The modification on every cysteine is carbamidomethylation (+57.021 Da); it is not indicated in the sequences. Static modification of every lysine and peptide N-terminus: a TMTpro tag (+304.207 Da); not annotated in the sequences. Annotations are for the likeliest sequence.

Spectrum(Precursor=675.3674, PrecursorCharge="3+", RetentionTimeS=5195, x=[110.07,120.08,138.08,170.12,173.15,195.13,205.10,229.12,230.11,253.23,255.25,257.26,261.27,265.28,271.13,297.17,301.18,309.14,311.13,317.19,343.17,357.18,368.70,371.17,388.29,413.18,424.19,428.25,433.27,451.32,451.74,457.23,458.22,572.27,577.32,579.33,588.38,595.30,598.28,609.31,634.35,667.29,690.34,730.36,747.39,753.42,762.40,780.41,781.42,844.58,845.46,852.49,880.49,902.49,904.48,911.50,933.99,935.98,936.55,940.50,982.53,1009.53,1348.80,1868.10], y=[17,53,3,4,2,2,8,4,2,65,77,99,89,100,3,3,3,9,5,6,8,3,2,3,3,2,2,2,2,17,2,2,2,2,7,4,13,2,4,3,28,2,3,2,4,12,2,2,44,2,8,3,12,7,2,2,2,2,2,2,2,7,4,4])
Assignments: 451.32 [y1], 588.38 [y2], 845.46 [y4], 902.49 [y5], 451.74 [y5^2], 577.32 [b3], 634.35 [b4], 781.42 [b5], 880.49 [b6], 1009.53 [b7], 753.42 [a5], 852.49 [a6], 110.07 [immonium H], 120.08 [immonium F]
Rank 1: TNGGFVELGPCHK - firm, 99%
Chemical formula: C77[13C]14H144N20[15N]4O25S | Theoretical neutral mass: 2023.0806 Da | Measured neutral mass: 2023.080 Da | Stretches of unproven order: T1-G3, P10-C11

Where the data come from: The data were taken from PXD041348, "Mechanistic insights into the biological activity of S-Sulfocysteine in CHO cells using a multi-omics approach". Sample: Cricetulus griseus. The protease here was trypsin. These spectra were measured on timsTOF Pro.